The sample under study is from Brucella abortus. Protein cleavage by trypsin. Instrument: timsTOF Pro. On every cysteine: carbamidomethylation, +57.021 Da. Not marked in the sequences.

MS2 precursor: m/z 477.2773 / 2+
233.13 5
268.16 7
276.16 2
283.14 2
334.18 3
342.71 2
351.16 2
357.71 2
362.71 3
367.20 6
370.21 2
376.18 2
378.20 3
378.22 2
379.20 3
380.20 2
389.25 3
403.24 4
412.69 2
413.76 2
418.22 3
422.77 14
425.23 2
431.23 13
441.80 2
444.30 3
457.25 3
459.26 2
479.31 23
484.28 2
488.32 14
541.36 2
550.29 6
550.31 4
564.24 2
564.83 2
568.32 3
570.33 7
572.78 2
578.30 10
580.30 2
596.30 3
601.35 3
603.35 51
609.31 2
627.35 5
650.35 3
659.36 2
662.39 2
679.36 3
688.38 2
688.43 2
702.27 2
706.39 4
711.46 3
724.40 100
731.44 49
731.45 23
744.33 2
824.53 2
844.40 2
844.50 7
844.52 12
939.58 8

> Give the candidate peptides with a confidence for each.
TKPGIYFK (prob. 0.95)

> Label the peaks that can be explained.
724.40 (y6) | 431.23 (int. PGIY) | 578.30 (int. PGIYF) | 268.16 (int. PGI) | 570.33 (y4) | 367.20 (b4-NH3) | 627.35 (y5) | 457.25 (y3) | 362.71 (y6++)

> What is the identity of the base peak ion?
mz=724.40; ion=y6; description=the last 6 residues (PGIYFK), charge 1+